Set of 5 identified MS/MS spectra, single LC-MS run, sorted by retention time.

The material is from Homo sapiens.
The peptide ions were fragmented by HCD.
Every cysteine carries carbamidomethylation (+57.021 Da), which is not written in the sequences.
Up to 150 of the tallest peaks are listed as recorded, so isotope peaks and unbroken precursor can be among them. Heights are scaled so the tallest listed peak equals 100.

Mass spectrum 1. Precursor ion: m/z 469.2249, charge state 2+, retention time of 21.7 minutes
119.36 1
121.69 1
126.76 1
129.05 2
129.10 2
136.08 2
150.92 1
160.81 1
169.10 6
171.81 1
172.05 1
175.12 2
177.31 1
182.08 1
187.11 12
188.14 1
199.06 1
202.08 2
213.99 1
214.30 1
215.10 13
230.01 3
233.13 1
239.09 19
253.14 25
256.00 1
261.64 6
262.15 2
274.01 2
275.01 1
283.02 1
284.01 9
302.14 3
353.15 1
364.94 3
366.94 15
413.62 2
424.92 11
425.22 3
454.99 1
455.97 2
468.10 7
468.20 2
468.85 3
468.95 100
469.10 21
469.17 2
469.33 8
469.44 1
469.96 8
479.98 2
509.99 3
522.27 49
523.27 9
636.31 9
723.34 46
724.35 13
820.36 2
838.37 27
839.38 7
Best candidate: VDSNPYSR
Match probability: 99%
Also possible: -
Elemental formula: C39H60N12O15 | Protein: Ubiquitin-like modifier-activating enzyme 5 (UBA5, Q9GZZ9)
Interpreted peaks:
- 522.27: y4
- 723.34: y6
- 838.37: y7
- 215.10: b2
- 724.35: y6 iso1
- 187.11: a2
- 523.27: y4 iso1
- 636.31: y5
- 839.38: y7 iso1
- 261.64: y4^2
- 302.14: b3
- 425.22: y3
- 202.08: int SN
- 820.36: y7-H2O
- 136.08: imm. Y
- 262.15: y2
- 175.12: y1

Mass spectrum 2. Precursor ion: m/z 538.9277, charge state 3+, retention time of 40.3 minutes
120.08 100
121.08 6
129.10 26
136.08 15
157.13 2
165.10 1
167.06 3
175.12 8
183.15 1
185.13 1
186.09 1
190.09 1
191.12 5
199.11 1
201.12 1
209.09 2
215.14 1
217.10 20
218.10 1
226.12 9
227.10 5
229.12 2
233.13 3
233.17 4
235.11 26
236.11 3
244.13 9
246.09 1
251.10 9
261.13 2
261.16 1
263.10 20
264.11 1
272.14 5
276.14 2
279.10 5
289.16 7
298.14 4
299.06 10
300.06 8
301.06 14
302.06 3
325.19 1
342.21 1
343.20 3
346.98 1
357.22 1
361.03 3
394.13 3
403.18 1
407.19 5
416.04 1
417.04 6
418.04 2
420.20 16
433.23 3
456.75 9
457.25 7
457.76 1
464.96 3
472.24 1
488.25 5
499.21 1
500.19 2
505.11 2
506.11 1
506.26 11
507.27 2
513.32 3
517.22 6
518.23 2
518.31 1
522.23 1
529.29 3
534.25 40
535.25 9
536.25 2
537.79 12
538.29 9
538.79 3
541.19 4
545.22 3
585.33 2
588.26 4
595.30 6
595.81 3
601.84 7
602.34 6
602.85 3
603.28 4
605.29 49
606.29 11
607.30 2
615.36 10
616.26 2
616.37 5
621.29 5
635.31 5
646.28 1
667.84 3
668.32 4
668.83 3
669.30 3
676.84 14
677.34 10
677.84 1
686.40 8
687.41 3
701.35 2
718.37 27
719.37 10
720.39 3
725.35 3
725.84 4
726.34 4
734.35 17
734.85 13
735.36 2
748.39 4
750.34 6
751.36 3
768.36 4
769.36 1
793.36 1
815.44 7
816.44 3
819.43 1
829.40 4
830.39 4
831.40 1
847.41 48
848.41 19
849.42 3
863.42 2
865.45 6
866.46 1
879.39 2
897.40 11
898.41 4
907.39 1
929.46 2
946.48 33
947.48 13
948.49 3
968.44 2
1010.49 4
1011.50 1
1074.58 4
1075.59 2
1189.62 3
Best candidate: FDYDKVELANMNR
Match probability: 99%
Also possible: -
Elemental formula: C70H107N19O23S | Protein: Ubiquitin-like modifier-activating enzyme 5 (UBA5, Q9GZZ9)
Interpreted peaks:
- 120.08: imm. F
- 605.29: y5
- 847.41: y7
- 534.25: y4
- 946.48: y8
- 718.37: y6
- 235.11: a2
- 263.10: b2
- 848.41: y7 iso1
- 734.35: y12^2
- 420.20: y3
- 136.08: imm. Y
- 676.84: y11^2
- 734.85: y12^2 iso1
- 947.48: y8 iso1
- 606.29: y5 iso1
- 897.40: b7
- 506.26: int YDKV
- 677.34: y11^2 iso1
- 719.37: y6 iso1
- 251.10: int DY-CO
- 244.13: int DK
- 535.25: y4 iso1
- 175.12: y1
- 289.16: y2
- 121.08: imm. F iso1
- 750.34: b6-H2O
- 517.22: y4-NH3
- 595.30: y10^2
- 279.10: int DY
- 272.14: y2-NH3
- 407.19: int YDK
- 830.39: y7-NH3
- 898.41: b7 iso1
- 829.40: y7-H2O
- 1010.49: b8
- 725.84: y12-NH3^2
- 588.26: y5-NH3
- 668.32: y11-NH3^2
- 1074.58: y9
- 768.36: b6
- 541.19: b4
- 726.34: y12-NH3^2 iso1
- 343.20: int DKV
- 667.84: y11-H2O^2
- 394.13: int DYD
- 668.83: y11-NH3^2 iso1
- 849.42: y7 iso2
- 236.11: a2 iso1
- 725.35: y12-H2O^2
- 948.49: y8 iso2
- 701.35: y6-NH3
- 929.46: y8-NH3
- 735.36: y12^2 iso2
- 229.12: int VE
- 518.23: y4-NH3 iso1
- 879.39: b7-H2O
- 157.13: int LA-CO
- 264.11: b2 iso1
- 522.23: int DYDK
- 186.09: int AN
- 472.24: int DKVE
- 1011.50: b8 iso1
- 677.84: y11^2 iso2
- 201.12: int VE-CO
- 246.09: int NM
- 769.36: b6 iso1
- 185.13: int LA
- 342.21: int VEL

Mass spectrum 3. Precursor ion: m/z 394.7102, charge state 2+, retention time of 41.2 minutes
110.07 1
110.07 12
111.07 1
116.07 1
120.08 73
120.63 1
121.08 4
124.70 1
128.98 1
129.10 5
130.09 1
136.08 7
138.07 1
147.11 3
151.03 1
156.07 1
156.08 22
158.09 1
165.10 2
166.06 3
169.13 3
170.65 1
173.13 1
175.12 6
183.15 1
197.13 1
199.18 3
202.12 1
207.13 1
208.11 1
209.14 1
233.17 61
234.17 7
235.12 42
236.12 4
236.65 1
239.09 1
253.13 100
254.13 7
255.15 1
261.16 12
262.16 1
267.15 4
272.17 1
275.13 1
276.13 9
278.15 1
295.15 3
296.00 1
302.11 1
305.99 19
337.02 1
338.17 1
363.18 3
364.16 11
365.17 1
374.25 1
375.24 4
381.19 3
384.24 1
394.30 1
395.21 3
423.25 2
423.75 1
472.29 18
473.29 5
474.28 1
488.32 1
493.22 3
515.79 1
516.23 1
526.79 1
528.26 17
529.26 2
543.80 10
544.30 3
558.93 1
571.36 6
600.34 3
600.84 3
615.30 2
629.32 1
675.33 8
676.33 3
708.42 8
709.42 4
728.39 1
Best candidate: LFFQPH
Match probability: 98%
Also possible: -
Elemental formula: C40H53N9O8 | Protein: Ubiquitin-like modifier-activating enzyme 5 (UBA5, Q9GZZ9)
Interpreted peaks:
- 253.13: y2
- 120.08: imm. F
- 233.17: a2
- 235.12: y2-H2O
- 156.08: y1
- 528.26: y4
- 110.07: imm. H
- 261.16: b2
- 364.16: y3-NH3
- 276.13: int FQ
- 675.33: y5
- 234.17: a2 iso1
- 254.13: y2 iso1
- 121.08: imm. F iso1
- 267.15: int FF-CO
- 236.12: y2-H2O iso1
- 676.33: y5 iso1
- 363.18: y3-H2O
- 381.19: y3
- 295.15: int FF
- 529.26: y4 iso1
- 338.17: y5^2
- 365.17: y3-NH3 iso1
- 111.07: imm. H iso1
- 138.07: y1-H2O

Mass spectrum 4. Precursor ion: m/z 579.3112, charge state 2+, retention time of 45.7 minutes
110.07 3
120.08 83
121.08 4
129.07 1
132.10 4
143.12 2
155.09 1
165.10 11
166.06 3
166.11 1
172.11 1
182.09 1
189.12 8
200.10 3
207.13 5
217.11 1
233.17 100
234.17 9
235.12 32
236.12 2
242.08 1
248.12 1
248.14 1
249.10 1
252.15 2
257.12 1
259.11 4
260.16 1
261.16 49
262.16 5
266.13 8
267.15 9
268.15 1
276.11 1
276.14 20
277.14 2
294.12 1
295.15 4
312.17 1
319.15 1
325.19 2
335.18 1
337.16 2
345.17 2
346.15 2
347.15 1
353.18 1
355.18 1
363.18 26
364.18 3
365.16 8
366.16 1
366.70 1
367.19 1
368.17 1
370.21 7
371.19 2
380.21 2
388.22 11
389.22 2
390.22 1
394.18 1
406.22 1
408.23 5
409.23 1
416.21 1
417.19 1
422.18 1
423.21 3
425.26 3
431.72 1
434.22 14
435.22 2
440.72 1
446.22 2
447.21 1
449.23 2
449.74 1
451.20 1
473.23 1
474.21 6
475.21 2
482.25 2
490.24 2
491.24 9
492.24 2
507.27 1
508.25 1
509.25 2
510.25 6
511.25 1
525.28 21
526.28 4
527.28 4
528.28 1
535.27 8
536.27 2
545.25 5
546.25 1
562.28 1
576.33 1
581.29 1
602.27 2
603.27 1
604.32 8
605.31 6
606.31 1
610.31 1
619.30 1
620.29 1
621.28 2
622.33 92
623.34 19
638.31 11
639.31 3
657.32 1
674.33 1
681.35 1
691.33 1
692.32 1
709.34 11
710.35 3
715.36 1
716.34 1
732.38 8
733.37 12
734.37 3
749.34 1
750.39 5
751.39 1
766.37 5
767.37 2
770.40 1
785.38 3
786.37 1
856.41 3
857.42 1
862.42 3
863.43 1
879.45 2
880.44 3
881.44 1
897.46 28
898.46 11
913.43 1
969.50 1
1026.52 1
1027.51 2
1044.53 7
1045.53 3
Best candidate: LFFQPHQAGL
Match probability: 99%
Also possible: -
Elemental formula: C56H80N14O13 | Protein: Ubiquitin-like modifier-activating enzyme 5 (UBA5, Q9GZZ9)
Interpreted peaks:
- 233.17: a2
- 622.33: y6
- 120.08: imm. F
- 261.16: b2
- 235.12: int PH
- 897.46: y8
- 363.18: int QPH
- 525.28: y5
- 276.14: int FQ
- 623.34: y6 iso1
- 434.22: int PHQA
- 733.37: y7-NH3
- 388.22: y4
- 898.46: y8 iso1
- 234.17: a2 iso1
- 267.15: int FF-CO
- 491.24: int QPHQ
- 266.13: int HQ
- 189.12: y2
- 370.21: y4-H2O
- 1044.53: y9
- 510.25: int FQPH
- 605.31: y6-NH3
- 408.23: b3
- 207.13: int PH-CO
- 262.16: b2 iso1
- 750.39: y7
- 132.10: y1
- 295.15: int FF
- 121.08: imm. F iso1
- 526.28: y5 iso1
- 1045.53: y9 iso1
- 423.21: int FFQ
- 110.07: imm. H
- 364.18: int QPH iso1
- 734.37: y7-NH3 iso1
- 200.10: int QA
- 337.16: int HQA
- 236.12: int PH iso1
- 435.22: int PHQA iso1
- 389.22: y4 iso1
- 492.24: int QPHQ iso1
- 277.14: int FQ iso1
- 371.19: y4-NH3
- 449.23: y8^2
- 1027.51: y9-NH3
- 751.39: y7 iso1
- 511.25: int FQPH iso1
- 1026.52: b9
- 260.16: y3
- 248.14: int FQ-CO
- 508.25: y5-NH3
- 394.18: int HQAG
- 606.31: y6-NH3 iso1
- 449.74: y8^2 iso1
- 268.15: int FF-CO iso1
- 409.23: b3 iso1
- 257.12: int QAG
- 969.50: b8
- 390.22: b3-H2O
- 129.07: int AG
- 770.40: b6
- 172.11: int QA-CO

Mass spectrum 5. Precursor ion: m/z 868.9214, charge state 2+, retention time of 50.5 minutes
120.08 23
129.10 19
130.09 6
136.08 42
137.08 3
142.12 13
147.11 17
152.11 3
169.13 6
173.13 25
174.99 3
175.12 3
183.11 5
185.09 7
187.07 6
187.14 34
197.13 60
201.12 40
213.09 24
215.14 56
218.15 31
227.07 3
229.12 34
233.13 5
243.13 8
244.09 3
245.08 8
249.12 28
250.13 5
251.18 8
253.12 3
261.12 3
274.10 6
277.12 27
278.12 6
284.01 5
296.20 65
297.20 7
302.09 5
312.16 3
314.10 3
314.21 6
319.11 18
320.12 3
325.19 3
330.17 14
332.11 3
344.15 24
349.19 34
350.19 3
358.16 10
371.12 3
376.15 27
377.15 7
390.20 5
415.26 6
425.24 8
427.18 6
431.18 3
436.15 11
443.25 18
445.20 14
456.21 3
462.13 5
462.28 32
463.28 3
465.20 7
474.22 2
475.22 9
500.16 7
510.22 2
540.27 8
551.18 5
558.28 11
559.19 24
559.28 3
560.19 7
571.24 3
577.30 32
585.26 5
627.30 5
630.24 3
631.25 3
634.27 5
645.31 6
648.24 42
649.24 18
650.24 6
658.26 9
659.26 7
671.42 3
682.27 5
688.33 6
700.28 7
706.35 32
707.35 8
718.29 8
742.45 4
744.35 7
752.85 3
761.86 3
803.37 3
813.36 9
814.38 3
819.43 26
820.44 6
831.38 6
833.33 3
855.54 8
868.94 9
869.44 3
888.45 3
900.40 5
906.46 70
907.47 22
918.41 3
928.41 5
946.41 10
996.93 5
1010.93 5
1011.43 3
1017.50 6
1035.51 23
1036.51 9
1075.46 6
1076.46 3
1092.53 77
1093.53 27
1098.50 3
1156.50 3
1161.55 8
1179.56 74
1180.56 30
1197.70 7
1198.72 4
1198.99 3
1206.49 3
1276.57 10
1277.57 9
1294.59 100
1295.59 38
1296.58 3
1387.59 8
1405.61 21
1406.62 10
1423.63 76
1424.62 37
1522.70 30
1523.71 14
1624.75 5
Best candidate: LTVEDSGESLEDLMAK
Match probability: 99%
Also possible: -
Elemental formula: C72H121N17O30S | Protein: Ubiquitin-like modifier-activating enzyme 5 (UBA5, Q9GZZ9)
Interpreted peaks:
- 1294.59: y12
- 1092.53: y10
- 1423.63: y13
- 1179.56: y11
- 906.46: y8
- 296.20: b3-H2O
- 197.13: b2-H2O
- 215.14: b2
- 201.12: y2-NH3
- 1295.59: y12 iso1
- 1424.62: y13 iso1
- 229.12: int VE
- 187.14: a2
- 349.19: y3
- 706.35: y6
- 577.30: y5
- 462.28: y4
- 218.15: y2
- 1522.70: y14
- 1180.56: y11 iso1
- 1093.53: y10 iso1
- 819.43: y7
- 344.15: int VED
- 1035.51: y9
- 907.47: y8 iso1
- 1405.61: y13-H2O
- 129.10: y1-H2O
- 443.25: b4
- 147.11: y1
- 1523.71: y14 iso1
- 330.17: int TVE
- 445.20: int TVED
- 558.28: b5
- 1406.62: y13-H2O iso1
- 1276.57: y12-H2O
- 358.16: int LED
- 1036.51: y9 iso1
- 813.36: b8-H2O
- 1277.57: y12-H2O iso1
- 245.08: int ED
- 540.27: b5-H2O
- 1161.55: y11-H2O
- 425.24: b4-H2O
- 243.13: int LE
- 707.35: y6 iso1
- 297.20: b3-H2O iso1
- 645.31: b6
- 415.26: a4
- 314.21: b3
- 1017.50: y9-H2O
- 831.38: b8
- 274.10: int SGE
- 130.09: y1-NH3
- 820.44: y7 iso1
- 688.33: y6-H2O
- 187.07: int GE
- 900.40: b9-H2O
- 627.30: b6-H2O
- 312.16: int TVE-H2O
- 463.28: y4 iso1
- 803.37: y15-H2O^2
- 332.11: int EDS
- 761.86: y14^2
- 888.45: y8-H2O
- 350.19: y3 iso1
- 227.07: int ED-H2O
- 431.18: int VEDS
- 314.10: int EDS-H2O
- 752.85: y14-H2O^2
- 918.41: b9
- 1296.58: y12 iso2